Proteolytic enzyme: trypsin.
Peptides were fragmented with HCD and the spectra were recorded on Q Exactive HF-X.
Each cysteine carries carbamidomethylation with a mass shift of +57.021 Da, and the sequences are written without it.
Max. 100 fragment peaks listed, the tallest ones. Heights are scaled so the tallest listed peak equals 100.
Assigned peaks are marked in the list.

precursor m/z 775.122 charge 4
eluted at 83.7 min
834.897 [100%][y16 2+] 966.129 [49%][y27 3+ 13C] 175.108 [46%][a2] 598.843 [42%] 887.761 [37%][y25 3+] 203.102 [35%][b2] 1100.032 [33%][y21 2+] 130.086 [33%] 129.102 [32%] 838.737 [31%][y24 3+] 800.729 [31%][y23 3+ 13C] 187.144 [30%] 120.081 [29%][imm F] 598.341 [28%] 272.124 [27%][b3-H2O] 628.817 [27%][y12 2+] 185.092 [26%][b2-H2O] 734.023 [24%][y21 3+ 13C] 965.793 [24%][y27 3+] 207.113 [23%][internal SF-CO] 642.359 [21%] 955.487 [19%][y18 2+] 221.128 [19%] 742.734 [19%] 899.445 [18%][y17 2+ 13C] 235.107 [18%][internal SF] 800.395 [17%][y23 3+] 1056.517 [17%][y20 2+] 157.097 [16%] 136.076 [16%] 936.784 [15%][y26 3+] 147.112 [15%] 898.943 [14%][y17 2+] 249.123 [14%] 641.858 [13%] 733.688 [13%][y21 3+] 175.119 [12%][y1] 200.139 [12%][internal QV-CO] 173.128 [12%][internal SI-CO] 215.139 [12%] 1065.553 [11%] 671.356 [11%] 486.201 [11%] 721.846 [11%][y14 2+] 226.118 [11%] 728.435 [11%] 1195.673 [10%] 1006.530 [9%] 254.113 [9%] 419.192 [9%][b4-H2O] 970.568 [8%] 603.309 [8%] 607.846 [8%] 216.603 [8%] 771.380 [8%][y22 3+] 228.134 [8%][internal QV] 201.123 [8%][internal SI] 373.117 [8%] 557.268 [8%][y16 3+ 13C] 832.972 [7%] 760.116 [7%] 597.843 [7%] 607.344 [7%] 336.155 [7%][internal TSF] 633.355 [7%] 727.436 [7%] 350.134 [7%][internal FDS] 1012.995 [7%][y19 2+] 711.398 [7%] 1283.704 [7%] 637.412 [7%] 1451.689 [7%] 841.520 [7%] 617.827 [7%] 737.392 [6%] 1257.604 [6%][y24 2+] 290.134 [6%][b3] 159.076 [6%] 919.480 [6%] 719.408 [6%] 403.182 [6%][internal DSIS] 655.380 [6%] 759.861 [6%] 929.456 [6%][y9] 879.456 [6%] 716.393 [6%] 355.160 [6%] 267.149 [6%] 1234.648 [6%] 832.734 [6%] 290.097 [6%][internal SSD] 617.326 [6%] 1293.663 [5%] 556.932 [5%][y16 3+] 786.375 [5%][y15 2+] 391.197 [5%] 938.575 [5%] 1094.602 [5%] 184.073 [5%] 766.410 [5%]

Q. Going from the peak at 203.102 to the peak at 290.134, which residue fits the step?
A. The gap is 87.032, which matches serine (S), residue mass 87.032.

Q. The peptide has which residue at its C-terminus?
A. Arginine (R).

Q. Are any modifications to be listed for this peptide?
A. None.

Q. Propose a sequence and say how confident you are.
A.
1. TTSFFDSISSDLKPEADNGRPMNAGGQVR - 0.99

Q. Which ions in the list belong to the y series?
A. y1, y9, y12, y14, y15, y16, y17, y18, y19, y20, y21, y22, y23, y24, y25, y26 and y27.

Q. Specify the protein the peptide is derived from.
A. Uncharacterized mRNA-associated protein RAP55 (A0A0F7SN46), residues 489 to 517.

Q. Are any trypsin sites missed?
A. The peptide contains none.

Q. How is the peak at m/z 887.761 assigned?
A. m/z 887.761, ion y25 3+, the last 25 residues (FDSISSDLKPEADNGRPMNAGGQVR), charge 3+.